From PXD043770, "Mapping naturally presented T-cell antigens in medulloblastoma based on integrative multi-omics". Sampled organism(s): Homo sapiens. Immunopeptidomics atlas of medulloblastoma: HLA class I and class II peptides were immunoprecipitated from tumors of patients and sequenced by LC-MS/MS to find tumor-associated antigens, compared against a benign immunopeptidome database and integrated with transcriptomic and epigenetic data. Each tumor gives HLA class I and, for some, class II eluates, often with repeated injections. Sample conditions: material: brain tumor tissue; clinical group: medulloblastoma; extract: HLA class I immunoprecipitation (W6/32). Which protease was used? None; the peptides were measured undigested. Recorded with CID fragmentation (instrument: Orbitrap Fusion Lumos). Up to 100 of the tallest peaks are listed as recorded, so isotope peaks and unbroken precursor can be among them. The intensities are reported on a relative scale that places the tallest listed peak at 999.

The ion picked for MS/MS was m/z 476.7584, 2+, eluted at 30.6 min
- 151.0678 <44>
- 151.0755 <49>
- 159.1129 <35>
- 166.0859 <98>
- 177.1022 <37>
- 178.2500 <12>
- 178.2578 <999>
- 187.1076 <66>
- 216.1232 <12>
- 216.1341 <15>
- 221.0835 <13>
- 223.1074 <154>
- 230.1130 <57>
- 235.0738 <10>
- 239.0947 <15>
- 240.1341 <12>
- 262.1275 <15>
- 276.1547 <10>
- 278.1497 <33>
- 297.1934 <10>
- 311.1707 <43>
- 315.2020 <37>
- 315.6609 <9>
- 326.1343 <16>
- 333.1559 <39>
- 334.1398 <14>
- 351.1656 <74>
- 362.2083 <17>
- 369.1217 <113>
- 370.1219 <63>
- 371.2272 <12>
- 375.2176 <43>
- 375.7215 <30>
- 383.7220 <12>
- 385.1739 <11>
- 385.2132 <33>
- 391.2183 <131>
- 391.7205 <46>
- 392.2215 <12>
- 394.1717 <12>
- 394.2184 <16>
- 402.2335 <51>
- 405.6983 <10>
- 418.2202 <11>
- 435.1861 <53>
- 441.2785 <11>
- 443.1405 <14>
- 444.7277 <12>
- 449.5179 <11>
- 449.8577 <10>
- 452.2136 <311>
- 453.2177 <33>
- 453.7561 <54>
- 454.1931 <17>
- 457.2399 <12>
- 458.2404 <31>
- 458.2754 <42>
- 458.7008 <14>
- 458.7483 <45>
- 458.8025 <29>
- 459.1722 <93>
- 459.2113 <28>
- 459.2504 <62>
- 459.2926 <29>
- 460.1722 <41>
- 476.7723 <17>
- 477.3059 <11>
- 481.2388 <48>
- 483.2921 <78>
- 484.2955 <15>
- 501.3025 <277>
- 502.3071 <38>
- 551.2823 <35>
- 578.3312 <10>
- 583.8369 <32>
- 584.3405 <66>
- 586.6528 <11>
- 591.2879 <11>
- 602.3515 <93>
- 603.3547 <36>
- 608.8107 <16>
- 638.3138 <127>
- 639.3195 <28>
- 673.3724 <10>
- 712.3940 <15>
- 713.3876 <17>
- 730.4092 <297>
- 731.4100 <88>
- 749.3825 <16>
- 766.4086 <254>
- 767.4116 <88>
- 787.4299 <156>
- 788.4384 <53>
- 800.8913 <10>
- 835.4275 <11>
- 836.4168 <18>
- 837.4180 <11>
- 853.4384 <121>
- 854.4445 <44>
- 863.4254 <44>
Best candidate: VSKSVTQGF
How sure: 0.99
Formula: C42H69N11O14 | Monoisotopic mass: 951.5025 Da | Bond coverage: 8 of 8 | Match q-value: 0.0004 | Source protein: Septin-8 (SEPTIN8, Q92599) | Location: 35-43 | Species: Homo sapiens | Neutral mass: 951.502 Da
Fragment ions: y4 452.21, b7 730.41, b5 501.30, y7 766.41, b8 787.43, y2 223.11, y6 638.31, y8 853.44, y1 166.09, b6 602.35, b7 iso1 731.41, y7 iso1 767.41, b5-H2O 483.29, y3 351.17, b6-H2O 584.34, b2 187.11, internal-TQ 230.11, b8 iso1 788.44, y4-NH3 435.19, b4 402.23, y8 iso1 854.44, y3-H2O 333.16, b5 iso1 502.31, b3 315.20, b6 iso1 603.35, a2 159.11, y5 551.28, y4 iso1 453.22, y6 iso1 639.32, y8-NH3 836.42, b7-NH3 713.39, y7-NH3 749.38, b8^2+ 394.22, internal-SK 216.13, b5-H2O iso1 484.30, b7-H2O 712.39, y3-NH3 334.14, y8-NH3 iso1 837.42, y8-H2O 835.43, y8-H2O^2+ 418.22, b3-H2O 297.19